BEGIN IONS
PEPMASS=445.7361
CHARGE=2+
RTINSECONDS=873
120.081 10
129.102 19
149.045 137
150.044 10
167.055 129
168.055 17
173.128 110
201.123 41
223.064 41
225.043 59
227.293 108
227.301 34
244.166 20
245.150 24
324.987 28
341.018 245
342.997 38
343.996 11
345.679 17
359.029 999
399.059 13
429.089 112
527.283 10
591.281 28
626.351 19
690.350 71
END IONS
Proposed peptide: SLVM[Oxidation]EAPK (fairly high)
Mods: oxidation on M4; Molecular formula: C38H67N9O13S; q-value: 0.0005; Organism: Homo sapiens; Observed mass: 889.458 Da; Order taken from the database: S1-L2, M4-A6, P7-K8
Marked peaks:
129.102: y1-H2O+
173.128: a2+
201.123: b2+
244.166: y2+
345.679: y6++
527.283: y5-CH4SO+
591.281: y5+
626.351: y6-CH4SO+
690.350: y6+

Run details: Origin (species): Homo sapiens. The proteins were cleaved with trypsin. Peptides were fragmented with HCD and the spectra were recorded on Orbitrap Exploris 480.